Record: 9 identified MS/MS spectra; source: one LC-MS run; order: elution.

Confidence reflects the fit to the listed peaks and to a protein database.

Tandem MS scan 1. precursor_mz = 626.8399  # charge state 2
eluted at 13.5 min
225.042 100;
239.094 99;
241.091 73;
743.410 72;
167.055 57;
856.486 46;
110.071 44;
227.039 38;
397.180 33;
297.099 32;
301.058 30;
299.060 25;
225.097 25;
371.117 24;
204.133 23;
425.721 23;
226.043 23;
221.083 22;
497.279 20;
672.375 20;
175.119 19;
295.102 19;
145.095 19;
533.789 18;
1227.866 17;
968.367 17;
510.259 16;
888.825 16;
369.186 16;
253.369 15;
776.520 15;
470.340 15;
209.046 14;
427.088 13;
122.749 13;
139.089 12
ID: TASHIAQGQIAR
Estimated probability: 90%
Calculated monoisotopic mass: 1251.6684 Da
Order not shown by the fragments: T1-S3, Q7-A11
What each peak is:
Imm-H	110.071
a2	145.095
y1	175.119
a4	369.186
b4	397.180
y9++	497.279
b5	510.259
y6	672.375
y7	743.410
y8	856.486

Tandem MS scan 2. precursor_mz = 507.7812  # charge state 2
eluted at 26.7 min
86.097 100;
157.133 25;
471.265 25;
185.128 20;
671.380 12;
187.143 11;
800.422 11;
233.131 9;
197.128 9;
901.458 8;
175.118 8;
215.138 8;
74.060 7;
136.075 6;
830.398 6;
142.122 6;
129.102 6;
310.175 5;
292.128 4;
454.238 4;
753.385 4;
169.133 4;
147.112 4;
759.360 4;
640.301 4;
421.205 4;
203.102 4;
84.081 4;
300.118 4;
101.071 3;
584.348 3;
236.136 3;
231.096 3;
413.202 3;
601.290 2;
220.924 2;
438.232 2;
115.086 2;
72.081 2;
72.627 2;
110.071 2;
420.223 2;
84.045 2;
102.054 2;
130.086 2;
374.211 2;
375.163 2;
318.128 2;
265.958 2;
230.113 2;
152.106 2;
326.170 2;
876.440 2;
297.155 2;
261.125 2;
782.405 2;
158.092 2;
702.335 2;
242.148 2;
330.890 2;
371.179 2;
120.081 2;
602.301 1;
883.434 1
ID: ITESLPAQR
Estimated probability: 99%
Calculated monoisotopic mass: 1013.5506 Da
Order not shown by the fragments: I1-T2, A7-Q8
What each peak is:
Imm-T	74.060
Imm-E-H2O	84.045
Imm-L/I	86.097
Imm-Q	101.071
Imm-E	102.054
y1-NH3	158.092
y1	175.118
a2	187.143
b2-H2O	197.128
int TE-CO	203.102
b2	215.138
int TE	231.096
y4++	236.136
int PAQ	297.155
int TES-H2O	300.118
int TES	318.128
b3-H2O	326.170
y3	374.211
b4-H2O	413.202
y4-NH3	454.238
y4	471.265
y5	584.348
y6	671.380
y7-H2O	782.405
y7	800.422

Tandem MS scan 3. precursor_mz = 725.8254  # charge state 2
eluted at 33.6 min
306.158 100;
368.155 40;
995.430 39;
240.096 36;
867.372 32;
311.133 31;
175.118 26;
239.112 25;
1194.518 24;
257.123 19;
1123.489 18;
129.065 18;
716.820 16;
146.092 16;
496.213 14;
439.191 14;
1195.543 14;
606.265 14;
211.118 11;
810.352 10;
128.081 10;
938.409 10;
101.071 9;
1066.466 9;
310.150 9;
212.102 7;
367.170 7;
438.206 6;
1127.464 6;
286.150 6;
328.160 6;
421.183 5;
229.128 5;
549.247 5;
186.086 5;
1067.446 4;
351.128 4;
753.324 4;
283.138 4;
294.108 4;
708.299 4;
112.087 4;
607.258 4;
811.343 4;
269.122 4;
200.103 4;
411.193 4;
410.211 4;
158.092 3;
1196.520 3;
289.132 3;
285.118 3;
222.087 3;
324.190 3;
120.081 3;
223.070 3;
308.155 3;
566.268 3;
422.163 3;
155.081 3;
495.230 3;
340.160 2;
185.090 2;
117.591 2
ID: QQAGAGAGGFGGADMR
Estimated probability: 99%
Calculated monoisotopic mass: 1449.6419 Da
Order not shown by the fragments: G12-A13
What each peak is:
a1	101.071
Imm-R-NH3	112.087
Imm-F	120.081
int AG	129.065
y1-NH3	158.092
y1	175.118
int GAG	186.086
int QA	200.103
a2	229.128
b2-H2O	239.112
b2-NH3	240.096
b2	257.123
y2-NH3	289.132
y2	306.158
b3-H2O	310.150
b3-NH3	311.133
b3	328.160
b4-H2O	367.170
b4-NH3	368.155
y3	421.183
b5-H2O	438.206
b5-NH3	439.191
b6-H2O	495.230
b6-NH3	496.213
y5	549.247
b7-H2O	566.268
y6	606.265
prec-H2O++	716.820
y7	753.324
y8	810.352
y9	867.372
y10	938.409
y11	995.430
y12	1066.466
y13	1123.489
y14	1194.518

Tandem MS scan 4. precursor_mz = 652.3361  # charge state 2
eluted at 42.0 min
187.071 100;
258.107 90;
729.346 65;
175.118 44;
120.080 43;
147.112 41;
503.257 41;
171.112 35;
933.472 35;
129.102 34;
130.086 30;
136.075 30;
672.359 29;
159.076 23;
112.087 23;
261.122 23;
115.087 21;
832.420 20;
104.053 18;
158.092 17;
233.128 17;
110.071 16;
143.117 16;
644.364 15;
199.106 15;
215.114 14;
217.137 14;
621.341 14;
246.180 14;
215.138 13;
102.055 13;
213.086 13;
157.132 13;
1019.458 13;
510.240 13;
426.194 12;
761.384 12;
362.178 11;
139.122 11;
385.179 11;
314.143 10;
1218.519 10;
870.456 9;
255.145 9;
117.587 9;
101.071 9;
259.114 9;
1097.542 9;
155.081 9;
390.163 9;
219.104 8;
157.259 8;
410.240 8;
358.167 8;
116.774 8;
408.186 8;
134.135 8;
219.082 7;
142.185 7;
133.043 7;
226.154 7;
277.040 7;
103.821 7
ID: DAALTAANQAMVK
Estimated probability: 99%
Calculated monoisotopic mass: 1302.6602 Da
Order not shown by the fragments: D1-A2, A7-M11
What each peak is:
Imm-Q	101.071
Imm-M	104.053
y1-H2O	129.102
y1-NH3	130.086
y1	147.112
a2	159.076
b2	187.071
y2	246.180
b3	258.107
int ANQ	314.143
int TAAN	358.167
int AANQ	385.179
y7	761.384
y8	832.420
y9	933.472

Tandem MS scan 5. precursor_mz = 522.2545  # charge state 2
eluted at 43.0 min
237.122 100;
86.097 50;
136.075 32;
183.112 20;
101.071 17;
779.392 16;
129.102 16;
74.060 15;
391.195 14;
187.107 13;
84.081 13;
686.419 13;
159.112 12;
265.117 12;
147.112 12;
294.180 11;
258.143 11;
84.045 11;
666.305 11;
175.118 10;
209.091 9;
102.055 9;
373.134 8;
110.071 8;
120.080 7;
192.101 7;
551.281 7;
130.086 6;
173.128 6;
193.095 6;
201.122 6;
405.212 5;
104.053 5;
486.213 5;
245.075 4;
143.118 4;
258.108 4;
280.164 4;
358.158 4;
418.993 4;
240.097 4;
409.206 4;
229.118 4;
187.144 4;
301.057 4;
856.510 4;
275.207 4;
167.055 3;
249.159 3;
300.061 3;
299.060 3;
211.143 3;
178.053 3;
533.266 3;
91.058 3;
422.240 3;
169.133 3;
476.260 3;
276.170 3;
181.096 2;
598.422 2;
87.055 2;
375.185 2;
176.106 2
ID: TYLDEQFK
Estimated probability: 99%
Calculated monoisotopic mass: 1042.4971 Da
Order not shown by the fragments: T1-Y2
What each peak is:
a1	74.060
Imm-E-H2O	84.045
Imm-K-NH3	84.081
Imm-L/I	86.097
Imm-Q	101.071
Imm-E	102.055
Imm-F	120.080
y1-H2O	129.102
y1-NH3	130.086
Imm-Y	136.075
y1	147.112
int LD-CO	201.122
int LD	229.118
a2	237.122
int EQ-H2O	240.097
int DE	245.075
int EQ	258.108
b2	265.117
y2-H2O	276.170
y2	294.180
int LDE	358.158
int DEQ	373.134
y3-NH3	405.212
y3	422.240
y4-H2O	533.266
y4	551.281
y5	666.305
y6	779.392

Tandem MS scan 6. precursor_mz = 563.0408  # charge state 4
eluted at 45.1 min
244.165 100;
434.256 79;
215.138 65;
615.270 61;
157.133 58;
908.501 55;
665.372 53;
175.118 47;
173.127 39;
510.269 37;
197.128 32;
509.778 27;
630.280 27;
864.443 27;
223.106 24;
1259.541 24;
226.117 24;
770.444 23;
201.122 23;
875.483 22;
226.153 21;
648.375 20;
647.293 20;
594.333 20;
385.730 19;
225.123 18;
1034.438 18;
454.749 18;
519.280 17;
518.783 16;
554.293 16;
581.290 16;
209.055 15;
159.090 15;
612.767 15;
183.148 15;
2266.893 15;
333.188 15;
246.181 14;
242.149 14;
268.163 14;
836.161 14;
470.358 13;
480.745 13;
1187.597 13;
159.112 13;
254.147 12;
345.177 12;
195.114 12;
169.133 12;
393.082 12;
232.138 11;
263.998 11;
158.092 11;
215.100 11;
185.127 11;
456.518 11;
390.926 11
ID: ELADAKQEGASLQGSVAQYKR
Estimated probability: 90%
Calculated monoisotopic mass: 2248.1448 Da
Order not shown by the fragments: E1-A5, K6-L12, G14-V16, Q18-K20
What each peak is:
y1-NH3	158.092
y1	175.118
a2	215.138
b2-H2O	225.123
y5++	333.188
y8++	454.749
y9-H2O++	509.778
y9-NH3++	510.269
y9++	518.783
y9++ 13C	519.280
y4	594.333
y5	665.372
y16++	875.483
y8	908.501

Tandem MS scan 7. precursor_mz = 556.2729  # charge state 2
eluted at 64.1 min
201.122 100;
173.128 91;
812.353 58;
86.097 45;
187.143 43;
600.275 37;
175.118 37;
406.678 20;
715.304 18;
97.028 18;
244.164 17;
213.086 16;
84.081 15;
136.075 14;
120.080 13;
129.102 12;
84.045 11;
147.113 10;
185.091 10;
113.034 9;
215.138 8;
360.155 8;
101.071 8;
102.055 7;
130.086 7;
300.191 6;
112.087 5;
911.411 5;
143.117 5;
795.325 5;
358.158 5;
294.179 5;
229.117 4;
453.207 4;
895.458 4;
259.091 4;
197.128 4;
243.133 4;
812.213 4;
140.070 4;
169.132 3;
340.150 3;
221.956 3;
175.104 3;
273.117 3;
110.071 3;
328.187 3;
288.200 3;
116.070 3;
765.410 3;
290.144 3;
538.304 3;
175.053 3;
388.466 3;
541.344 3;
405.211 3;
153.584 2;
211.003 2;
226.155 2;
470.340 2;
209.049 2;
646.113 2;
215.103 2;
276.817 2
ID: SLVPDFYDR
Estimated probability: 99%
Calculated monoisotopic mass: 1110.5346 Da
Order not shown by the fragments: S1-L2
What each peak is:
Imm-L/I	86.097
Imm-R-NH3	112.087
Imm-F	120.080
Imm-Y	136.075
int VP-CO	169.132
a2	173.128
y1	175.118
int PD-CO	185.091
int VP	197.128
b2	201.122
int PD	213.086
y2-NH3	273.117
y2	290.144
b3	300.191
y5++	358.158
int PDF	360.155
y6++	406.678
y3	453.207
y4	600.275
y5	715.304
y6-NH3	795.325
y6	812.353

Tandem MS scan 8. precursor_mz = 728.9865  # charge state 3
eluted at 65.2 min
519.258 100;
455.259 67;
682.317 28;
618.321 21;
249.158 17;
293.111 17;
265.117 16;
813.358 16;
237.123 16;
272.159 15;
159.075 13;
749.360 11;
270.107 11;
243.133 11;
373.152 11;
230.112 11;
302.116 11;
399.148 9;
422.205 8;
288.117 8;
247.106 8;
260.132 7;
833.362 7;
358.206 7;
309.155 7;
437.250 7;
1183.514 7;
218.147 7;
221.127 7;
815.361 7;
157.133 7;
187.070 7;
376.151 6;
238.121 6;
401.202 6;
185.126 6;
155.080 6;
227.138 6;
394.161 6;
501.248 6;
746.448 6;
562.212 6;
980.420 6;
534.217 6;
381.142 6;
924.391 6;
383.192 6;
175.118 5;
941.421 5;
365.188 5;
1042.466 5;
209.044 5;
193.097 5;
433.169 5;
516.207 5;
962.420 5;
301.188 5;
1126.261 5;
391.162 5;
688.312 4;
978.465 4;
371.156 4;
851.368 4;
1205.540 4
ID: SAIEGETYEYTQMYPGM(ox)AK
Estimated probability: 99%
Calculated monoisotopic mass: 2183.9391 Da
Order not shown by the fragments: S1-A2, G5-T7, A18-K19
What each peak is:
b2	159.075
y2	218.147
y5++	260.132
int GET-H2O	270.107
b3	272.159
int GET	288.117
y3-CH4SO	301.188
int PGM(ox)	302.116
y4-CH4SO	358.206
y3	365.188
int PGM(ox)A	373.152
int ETY-H2O	376.151
b4-H2O	383.192
int ETY	394.161
b4	401.202
y4	422.205
y5-CH4SO	455.259
y5	519.258
y6-CH4SO	618.321
y6	682.317
b7	688.312
y7-CH4SO	749.360
y7	813.358
b8-H2O	833.362
b8	851.368
y8-NH3	924.391
y8	941.421
b9-H2O	962.420
y9-CH4SO	978.465
b9	980.420
y9	1042.466
y10	1205.540

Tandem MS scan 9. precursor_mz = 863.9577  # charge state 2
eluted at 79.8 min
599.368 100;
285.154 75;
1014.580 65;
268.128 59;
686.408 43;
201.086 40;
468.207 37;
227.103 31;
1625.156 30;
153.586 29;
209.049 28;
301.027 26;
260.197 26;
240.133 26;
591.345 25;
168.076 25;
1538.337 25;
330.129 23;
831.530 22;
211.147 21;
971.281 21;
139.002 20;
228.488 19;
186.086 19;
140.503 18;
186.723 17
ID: QGVAEEVSQLSPELLK
Estimated probability: 90%
Calculated monoisotopic mass: 1725.9149 Da
Order not shown by the fragments: Q1-G2, A4-V7, S8-L10, P12-L14, L15-K16
What each peak is:
b2-H2O	168.076
b2	186.086
int AE	201.086
int PE	227.103
y2	260.197
b3-NH3	268.128
b3	285.154
int AEE	330.129
b5-NH3	468.207
y5	599.368
y6	686.408
y9	1014.580

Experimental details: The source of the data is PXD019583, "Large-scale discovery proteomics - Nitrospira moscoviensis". Taxonomy: Nitrospira moscoviensis. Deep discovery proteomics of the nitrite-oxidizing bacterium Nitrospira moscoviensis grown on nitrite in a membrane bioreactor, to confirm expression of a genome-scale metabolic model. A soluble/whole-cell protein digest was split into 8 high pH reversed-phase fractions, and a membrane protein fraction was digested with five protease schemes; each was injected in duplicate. Sample details: run type: fraction series; strain: M-1; genome: NZ_CP011801.1; material: cells; medium: NOB mineral salts medium with nitrite; setting: membrane bioreactor, steady state; extract: soluble protein fraction, high pH reversed-phase fractionated; fraction: high pH fraction 3. For digestion, trypsin was used. The mass spectrometer used for acquisition was Q Exactive.